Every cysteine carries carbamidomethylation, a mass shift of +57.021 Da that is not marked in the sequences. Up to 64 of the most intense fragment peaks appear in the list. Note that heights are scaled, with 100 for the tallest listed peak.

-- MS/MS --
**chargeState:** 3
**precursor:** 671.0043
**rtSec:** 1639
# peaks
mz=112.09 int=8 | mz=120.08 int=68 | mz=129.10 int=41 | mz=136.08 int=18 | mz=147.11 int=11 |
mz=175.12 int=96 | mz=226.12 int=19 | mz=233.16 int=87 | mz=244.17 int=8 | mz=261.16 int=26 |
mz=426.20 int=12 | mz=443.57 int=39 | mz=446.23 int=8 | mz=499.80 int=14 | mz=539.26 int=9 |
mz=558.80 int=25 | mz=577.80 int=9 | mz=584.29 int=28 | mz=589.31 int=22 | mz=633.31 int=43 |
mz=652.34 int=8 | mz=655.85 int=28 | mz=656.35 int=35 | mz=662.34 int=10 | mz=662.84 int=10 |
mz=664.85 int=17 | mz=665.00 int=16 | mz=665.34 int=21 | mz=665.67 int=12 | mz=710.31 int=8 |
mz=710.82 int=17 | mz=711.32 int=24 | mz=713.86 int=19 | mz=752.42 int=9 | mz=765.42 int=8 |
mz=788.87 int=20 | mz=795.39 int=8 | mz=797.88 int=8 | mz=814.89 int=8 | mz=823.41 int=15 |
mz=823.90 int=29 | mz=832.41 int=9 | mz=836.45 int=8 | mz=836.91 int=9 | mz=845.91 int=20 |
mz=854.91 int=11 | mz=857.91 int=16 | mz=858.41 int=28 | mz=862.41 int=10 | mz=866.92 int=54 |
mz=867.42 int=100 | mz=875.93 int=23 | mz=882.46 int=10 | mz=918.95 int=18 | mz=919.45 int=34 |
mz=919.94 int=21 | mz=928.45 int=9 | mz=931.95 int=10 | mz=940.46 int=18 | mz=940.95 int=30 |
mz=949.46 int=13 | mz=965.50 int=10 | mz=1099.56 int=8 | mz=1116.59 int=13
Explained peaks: 175.12 y1 +R; 446.23 y4 +VGD; 664.85 y12 2+; 832.41 y15 2+ +GYD; 875.93 y16 2+ +S; 584.29 y16 3+; 949.46 y17 2+ +F; 633.31 y17 3+; 261.16 b2 +LF; 918.95 b17 2+; 655.85 y12-H2O 2+; 656.35 y12-NH3 2+; 713.86 y13-NH3 2+; 795.39 y14-NH3 2+; 823.41 y15-H2O 2+; 823.90 y15-NH3 2+; 866.92 y16-H2O 2+; 867.42 y16-NH3 2+; 940.46 y17-H2O 2+; 940.95 y17-NH3 2+; 233.16 a2; 665.00 precursor-H2O 3+; 112.09 immonium R-NH3; 120.08 immonium F; 136.08 immonium Y; 919.45 b17 2+ isotope
Peptide call: LFSGYDSSVRPAREVGDR
Estimated probability: 90%
Calculated monoisotopic mass: 2009.9919 Da | Residues the ladder does not order: G4-D6, S7-E14, V15-D17

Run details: Fragmentation type: HCD. The sample consists of synthetic peptides.